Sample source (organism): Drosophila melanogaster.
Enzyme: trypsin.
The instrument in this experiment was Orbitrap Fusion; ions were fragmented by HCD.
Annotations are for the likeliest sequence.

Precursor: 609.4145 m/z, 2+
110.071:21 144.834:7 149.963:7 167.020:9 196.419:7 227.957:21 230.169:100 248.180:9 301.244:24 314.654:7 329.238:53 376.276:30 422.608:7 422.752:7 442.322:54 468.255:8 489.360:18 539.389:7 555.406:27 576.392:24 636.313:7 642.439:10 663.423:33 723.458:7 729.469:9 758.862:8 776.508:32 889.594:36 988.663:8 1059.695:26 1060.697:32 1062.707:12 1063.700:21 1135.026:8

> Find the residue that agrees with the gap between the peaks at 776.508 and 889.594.
It works out to 113.086, which fits leucine or isoleucine (L/I) (residue mass 113.084).

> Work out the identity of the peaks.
[(230.169, "whole tag"), (301.244, "a1"), (329.238, "b1"), (376.276, "y1"), (442.322, "b2"), (489.360, "y2"), (555.406, "b3"), (576.392, "y3"), (642.439, "b4"), (663.423, "y4"), (729.469, "b5"), (776.508, "y5"), (889.594, "y6")]

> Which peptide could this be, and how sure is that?
(tmt)-VIISSLK(tmt) (confidence 0.99)